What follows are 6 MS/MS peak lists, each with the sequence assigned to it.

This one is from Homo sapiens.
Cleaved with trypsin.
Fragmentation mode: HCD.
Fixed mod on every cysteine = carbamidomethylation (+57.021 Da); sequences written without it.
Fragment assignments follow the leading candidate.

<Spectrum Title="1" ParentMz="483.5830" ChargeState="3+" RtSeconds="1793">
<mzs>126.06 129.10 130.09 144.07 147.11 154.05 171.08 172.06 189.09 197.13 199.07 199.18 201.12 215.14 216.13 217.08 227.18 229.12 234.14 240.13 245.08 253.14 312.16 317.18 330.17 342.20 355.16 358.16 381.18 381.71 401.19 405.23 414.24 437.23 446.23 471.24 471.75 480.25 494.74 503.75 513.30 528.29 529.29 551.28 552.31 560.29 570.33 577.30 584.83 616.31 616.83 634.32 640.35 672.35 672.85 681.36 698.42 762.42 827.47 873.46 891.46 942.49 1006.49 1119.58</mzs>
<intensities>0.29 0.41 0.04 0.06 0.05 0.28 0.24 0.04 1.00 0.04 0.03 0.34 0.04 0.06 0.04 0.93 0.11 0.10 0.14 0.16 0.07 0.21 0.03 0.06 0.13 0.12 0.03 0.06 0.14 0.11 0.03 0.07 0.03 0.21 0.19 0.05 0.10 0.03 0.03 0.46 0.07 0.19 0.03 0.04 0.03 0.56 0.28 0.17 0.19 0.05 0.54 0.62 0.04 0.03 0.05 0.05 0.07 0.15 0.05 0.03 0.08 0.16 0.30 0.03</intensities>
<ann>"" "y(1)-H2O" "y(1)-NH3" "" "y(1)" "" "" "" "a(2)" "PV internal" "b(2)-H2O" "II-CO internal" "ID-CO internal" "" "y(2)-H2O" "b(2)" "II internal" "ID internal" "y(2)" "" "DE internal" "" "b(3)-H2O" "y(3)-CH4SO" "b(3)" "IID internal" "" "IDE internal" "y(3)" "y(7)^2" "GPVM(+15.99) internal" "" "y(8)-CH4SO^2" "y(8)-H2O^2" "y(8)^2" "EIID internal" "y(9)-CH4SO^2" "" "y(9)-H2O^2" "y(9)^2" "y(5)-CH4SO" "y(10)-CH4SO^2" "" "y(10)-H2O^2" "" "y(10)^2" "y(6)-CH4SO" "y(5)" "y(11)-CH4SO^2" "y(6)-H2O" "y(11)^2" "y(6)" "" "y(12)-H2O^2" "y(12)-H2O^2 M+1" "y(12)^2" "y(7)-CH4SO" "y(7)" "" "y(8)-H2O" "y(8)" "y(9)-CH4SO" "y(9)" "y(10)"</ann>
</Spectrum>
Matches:
1. SEIIDEKGPVM(+15.99)SK, confident
Molecular formula: C61H105N15O23S | Protein match: Kinetochore-associated protein DSN1 homolog (DSN1, Q9H410) | Protein's organism: Homo sapiens | Order not fixed by the main ion series: P9-V10

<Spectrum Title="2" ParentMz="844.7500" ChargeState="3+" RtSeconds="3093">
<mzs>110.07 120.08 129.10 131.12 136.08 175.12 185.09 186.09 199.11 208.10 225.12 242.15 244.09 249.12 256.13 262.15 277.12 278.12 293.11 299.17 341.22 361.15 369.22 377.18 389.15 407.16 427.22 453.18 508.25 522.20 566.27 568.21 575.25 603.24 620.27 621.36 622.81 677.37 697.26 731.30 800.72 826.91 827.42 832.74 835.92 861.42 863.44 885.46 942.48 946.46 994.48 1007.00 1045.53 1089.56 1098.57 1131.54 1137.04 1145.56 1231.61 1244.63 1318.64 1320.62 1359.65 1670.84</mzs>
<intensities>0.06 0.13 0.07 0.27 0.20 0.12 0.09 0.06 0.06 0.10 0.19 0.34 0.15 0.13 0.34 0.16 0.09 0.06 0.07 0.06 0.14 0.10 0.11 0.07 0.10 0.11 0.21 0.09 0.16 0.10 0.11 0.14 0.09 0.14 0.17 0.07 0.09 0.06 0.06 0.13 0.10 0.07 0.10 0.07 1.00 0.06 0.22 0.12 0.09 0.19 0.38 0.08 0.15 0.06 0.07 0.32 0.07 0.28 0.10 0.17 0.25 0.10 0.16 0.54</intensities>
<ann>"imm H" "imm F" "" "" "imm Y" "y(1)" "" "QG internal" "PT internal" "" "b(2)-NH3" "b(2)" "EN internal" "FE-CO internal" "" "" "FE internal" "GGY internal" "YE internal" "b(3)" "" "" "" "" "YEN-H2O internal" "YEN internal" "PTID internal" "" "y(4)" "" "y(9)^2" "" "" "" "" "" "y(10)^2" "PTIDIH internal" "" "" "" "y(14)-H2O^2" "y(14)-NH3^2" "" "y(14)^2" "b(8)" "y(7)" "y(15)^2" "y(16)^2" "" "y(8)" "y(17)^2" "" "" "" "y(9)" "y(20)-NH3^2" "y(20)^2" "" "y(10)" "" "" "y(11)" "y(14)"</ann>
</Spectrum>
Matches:
1. IQGGYENVPTIDIHMNQIGFER as its M+1 isotope, probable
Molecular formula: C111H171N31O35S | Protein match: Procollagen-lysine,2-oxoglutarate 5-dioxygenase 1 (PLOD1, Q02809) | Protein's organism: Homo sapiens | Order not fixed by the main ion series: I1-Q2, G4-Y5, P9-I11, N16-I18, G19-E21

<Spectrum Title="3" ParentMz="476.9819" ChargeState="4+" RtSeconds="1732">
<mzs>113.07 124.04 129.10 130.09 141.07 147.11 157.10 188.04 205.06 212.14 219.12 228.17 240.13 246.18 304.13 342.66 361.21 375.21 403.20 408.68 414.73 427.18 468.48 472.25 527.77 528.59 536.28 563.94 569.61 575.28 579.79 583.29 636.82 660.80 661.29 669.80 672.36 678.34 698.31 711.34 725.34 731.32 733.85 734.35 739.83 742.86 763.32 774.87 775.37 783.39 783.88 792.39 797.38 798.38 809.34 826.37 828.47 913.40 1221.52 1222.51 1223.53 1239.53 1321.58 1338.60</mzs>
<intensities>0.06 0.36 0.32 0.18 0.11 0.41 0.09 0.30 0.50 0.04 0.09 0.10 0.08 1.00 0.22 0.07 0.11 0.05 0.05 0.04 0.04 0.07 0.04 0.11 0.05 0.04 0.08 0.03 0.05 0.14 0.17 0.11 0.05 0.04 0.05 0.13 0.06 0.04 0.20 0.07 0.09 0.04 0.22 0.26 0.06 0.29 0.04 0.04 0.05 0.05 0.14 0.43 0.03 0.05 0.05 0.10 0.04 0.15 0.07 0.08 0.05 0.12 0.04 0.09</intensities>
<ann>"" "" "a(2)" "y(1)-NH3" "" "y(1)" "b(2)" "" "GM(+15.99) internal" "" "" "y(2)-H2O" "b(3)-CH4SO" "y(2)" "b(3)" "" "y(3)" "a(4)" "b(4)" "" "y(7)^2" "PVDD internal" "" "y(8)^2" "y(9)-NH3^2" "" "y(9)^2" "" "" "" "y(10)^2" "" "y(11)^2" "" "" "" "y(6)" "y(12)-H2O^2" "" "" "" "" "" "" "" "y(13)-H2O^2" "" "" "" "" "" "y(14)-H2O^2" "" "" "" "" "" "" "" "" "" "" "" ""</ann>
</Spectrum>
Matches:
1. VGM(+15.99)VETNSQDRPVDDVK, confident
Molecular formula: C77H129N23O31S | Protein match: Peptidyl-prolyl cis-trans isomerase-like 1 (PPIL1, Q9Y3C6) | Protein's organism: Homo sapiens | Order not fixed by the main ion series: V1-G2, E5-T6, P12-D14

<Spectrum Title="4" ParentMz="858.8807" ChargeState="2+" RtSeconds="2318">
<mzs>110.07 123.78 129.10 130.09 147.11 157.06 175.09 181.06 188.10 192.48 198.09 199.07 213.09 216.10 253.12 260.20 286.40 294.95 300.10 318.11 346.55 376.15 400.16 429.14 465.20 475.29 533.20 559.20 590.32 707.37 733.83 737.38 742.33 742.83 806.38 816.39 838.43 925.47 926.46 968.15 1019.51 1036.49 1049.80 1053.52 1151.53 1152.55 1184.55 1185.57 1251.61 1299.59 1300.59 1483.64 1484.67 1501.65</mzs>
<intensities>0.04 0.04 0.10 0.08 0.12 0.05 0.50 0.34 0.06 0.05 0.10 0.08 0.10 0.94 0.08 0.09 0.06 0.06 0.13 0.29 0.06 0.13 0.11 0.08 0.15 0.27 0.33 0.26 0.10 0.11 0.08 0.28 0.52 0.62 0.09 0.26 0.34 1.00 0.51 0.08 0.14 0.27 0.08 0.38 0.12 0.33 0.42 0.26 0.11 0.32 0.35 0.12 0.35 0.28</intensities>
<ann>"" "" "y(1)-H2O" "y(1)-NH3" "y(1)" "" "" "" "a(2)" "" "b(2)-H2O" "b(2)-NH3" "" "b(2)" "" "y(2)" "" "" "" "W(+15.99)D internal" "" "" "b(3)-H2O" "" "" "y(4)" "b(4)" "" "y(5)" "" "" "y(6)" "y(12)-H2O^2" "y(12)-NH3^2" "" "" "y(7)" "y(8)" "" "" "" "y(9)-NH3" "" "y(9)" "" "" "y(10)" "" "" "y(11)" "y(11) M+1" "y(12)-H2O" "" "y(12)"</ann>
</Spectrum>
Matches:
1. SQW(+15.99)DMQSTFDNTIK, confident
Molecular formula: C73H109N19O27S | Protein match: UDP-glucuronosyltransferase 3A1 (UGT3A1, Q6NUS8) | Protein's organism: Homo sapiens | Order not fixed by the main ion series: S1-Q2, N11-T12

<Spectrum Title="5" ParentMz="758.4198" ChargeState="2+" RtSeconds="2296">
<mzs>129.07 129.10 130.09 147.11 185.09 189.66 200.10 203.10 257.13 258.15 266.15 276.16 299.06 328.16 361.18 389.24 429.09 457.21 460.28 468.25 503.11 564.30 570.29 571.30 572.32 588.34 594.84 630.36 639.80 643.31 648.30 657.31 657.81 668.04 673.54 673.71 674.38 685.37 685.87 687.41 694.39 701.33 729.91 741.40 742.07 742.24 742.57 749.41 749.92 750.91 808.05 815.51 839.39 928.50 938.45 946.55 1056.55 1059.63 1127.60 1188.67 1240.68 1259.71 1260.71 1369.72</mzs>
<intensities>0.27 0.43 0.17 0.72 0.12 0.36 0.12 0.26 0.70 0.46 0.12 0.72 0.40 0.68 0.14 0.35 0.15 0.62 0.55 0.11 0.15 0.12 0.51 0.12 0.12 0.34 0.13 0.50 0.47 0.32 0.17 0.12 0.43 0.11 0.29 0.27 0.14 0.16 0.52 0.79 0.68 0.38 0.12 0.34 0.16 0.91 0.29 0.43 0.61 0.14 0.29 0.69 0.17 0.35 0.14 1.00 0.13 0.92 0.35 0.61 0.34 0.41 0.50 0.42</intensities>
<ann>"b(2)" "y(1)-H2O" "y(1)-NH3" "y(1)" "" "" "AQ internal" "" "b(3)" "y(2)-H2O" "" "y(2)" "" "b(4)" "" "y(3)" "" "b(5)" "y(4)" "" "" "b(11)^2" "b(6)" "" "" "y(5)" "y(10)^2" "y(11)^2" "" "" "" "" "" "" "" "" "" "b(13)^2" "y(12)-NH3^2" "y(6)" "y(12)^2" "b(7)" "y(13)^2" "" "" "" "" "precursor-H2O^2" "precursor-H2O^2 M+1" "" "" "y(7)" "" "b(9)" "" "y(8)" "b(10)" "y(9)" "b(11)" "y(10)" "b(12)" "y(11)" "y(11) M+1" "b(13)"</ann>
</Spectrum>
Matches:
1. GAQAELMKVQALEK, confident
Molecular formula: C65H114N18O21S | Protein match: Calcium/calmodulin-dependent protein kinase type IV (CAMK4, Q16566) | Protein's organism: Homo sapiens | Order not fixed by the main ion series: none

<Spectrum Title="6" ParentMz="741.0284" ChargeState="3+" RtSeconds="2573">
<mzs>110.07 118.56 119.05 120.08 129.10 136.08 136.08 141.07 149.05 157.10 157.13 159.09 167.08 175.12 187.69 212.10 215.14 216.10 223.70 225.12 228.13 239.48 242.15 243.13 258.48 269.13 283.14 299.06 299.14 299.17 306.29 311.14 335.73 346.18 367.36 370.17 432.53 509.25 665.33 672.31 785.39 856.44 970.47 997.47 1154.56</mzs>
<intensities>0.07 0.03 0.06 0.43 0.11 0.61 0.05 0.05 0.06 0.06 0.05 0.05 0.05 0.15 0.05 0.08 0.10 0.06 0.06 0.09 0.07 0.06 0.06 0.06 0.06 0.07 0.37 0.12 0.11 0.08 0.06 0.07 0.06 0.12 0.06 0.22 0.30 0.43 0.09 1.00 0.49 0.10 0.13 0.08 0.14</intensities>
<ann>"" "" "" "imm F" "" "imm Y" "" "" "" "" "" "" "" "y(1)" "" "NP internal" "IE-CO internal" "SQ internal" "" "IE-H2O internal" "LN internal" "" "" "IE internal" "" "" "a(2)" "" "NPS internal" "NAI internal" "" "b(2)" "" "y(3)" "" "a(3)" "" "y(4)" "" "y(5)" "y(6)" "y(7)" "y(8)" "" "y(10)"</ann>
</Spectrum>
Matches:
1. FYSQAIELNPSNAIYYGNR as its M+1 isotope, probable
Molecular formula: C101H146N26O31 | Protein match: Serine/threonine-protein phosphatase 5 (PPP5C, P53041) | Protein's organism: Homo sapiens | Order not fixed by the main ion series: F1-Y2, S3-N9, P10-S11, G17-N18